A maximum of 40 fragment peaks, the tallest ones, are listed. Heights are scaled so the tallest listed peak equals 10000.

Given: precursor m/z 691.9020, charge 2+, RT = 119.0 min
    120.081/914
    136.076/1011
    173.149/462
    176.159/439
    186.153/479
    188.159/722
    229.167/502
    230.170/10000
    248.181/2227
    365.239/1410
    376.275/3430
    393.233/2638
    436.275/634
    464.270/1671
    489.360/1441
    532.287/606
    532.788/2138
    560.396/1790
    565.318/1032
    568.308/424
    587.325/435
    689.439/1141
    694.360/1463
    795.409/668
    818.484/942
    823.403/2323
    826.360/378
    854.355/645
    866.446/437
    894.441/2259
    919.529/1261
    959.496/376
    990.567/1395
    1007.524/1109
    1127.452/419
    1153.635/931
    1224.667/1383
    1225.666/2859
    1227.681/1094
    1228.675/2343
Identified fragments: y(1) 376.275; y(2) 489.360; y(3) 560.396; y(4) 689.439; y(5) 818.484; y(6) 919.529; y(7) 990.567; b(1) 393.233; b(2) 464.270; b(3) 565.318; b(4) 694.360; b(5) 823.403; b(6) 894.441; b(7) 1007.524; a(1) 365.239; a(2) 436.275; a(5) 795.409; a(6) 866.446; Y immonium 136.076; whole tag 230.170
Likeliest peptide: [TMT6plex]-YATEEALK[TMT6plex] (prob. 0.99)
Modifications: a TMT 6/10/11-plex tag on the N-terminus and a TMT 6/10/11-plex tag on K8 | Molecular formula: C57[13C]8H105N11[15N]2O19 | Theoretical neutral mass: 1381.7859 Da | Bonds covered: 7 of 7 | Protein: Ubiquitin-conjugating enzyme E2 H (UBE2H, P62256) | Position in protein: 148-155 | Species: Homo sapiens | Order not fixed by the main ion series: none

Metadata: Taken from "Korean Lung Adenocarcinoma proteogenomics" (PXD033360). organism=Homo sapiens. The digestion used trypsin. For these measurements the instrument was Q Exactive and fragmentation was done by HCD.